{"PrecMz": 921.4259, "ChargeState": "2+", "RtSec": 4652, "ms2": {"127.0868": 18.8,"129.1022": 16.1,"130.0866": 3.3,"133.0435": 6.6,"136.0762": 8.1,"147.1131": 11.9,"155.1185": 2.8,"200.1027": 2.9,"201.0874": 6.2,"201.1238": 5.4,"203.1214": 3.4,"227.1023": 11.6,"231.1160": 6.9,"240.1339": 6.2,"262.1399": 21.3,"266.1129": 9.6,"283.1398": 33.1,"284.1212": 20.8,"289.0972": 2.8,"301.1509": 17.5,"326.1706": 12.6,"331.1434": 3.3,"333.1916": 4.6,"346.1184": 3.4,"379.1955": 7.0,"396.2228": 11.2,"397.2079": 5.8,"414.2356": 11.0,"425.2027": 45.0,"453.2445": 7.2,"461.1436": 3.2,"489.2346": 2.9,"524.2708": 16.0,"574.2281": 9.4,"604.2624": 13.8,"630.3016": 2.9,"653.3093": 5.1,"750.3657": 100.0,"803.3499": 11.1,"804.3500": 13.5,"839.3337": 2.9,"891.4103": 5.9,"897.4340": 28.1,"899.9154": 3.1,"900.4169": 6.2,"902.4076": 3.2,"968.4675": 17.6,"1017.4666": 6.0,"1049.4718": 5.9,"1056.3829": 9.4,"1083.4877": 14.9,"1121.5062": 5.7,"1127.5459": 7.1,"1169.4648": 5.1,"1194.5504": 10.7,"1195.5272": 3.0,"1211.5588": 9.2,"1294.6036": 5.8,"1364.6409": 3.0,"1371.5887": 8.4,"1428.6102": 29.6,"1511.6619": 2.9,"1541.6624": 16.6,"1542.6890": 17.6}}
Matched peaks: y1 +K = 147.1131; y2 +D = 262.1399; y3 +Y = 425.2027; y4 +V = 524.2708; y5 +E = 653.3093; y6 +P = 750.3657; y7 +F = 897.4340; y8 +A = 968.4675; y10 +QD = 1211.5588; y11 +C(cam) = 1371.5887; y12 +G = 1428.6102; b2 +(carb)-EK = 301.1509; b3 +L = 414.2356; y1-18 = 129.1022; y1-17 = 130.0866; b2-18 = 283.1398; b2-17 = 284.1212; b3-18 = 396.2228; b3-17 = 397.2079; b4-18 = 453.2445; PE internal = 227.1023; C(cam)Q internal = 289.0972; PEV internal = 326.1706; LGC(cam) internal = 331.1434; GC(cam)Q internal = 346.1184; GC(cam)QD internal = 461.1436; PEVY internal = 489.2346; PEVYD internal = 604.2624; imm(C(cam)) = 133.0435; imm(Y) = 136.0762
Candidate: (carb)-EKLGC(cam)QDAFPEVYDK
Confidence: 0.98
Could also be: n/a
Chemical formula: C80H120N20O28S; Explained intensity: 66%; Source protein: Delta(24)-sterol reductase (DHCR24, Q15392); Location: 495-509; Taxon: Homo sapiens

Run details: Sample source (organism): Homo sapiens. The sample: strain: LoVo. The digesting enzyme was trypsin. Fragmentation used: HCD.